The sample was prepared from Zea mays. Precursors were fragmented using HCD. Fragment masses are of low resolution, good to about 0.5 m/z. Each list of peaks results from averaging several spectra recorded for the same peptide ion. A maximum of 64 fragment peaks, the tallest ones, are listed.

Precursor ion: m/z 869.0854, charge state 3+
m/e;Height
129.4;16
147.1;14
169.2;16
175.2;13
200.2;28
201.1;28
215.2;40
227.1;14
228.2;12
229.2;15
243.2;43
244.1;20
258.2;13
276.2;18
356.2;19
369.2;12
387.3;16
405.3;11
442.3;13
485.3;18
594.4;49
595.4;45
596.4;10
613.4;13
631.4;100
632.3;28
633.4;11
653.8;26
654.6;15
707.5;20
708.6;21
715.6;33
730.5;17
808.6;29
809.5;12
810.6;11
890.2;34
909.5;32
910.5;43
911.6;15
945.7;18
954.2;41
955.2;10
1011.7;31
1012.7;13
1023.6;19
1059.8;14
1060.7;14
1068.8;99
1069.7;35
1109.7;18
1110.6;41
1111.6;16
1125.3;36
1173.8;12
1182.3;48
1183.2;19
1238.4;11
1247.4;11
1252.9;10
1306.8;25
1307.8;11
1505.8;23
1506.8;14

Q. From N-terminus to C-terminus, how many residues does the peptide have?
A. It contains 21 residues.

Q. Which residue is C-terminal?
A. Lysine, K.

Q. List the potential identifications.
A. IENINDQYWTLRAEEVPEEEK
ID confidence: very strong
Other contenders: none found

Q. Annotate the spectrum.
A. 147.1 y1, 215.2 a2, 243.2 b2, 258.2 y2-H2O, 276.2 y2, 387.3 y3-H2O, 405.3 y3, 442.3 a4, 631.4 y5, 632.3 y5 iso1, 715.6 y12²⁺, 730.5 y6, 808.6 y13²⁺, 890.2 y14²⁺, 954.2 y15²⁺, 1011.7 y16²⁺, 1068.8 y17²⁺, 1125.3 y18²⁺, 1182.3 y19²⁺

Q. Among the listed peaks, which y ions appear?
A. y1, y2, y3, y5, y6, y12, y13, y14, y15, y16, y17, y18 and y19.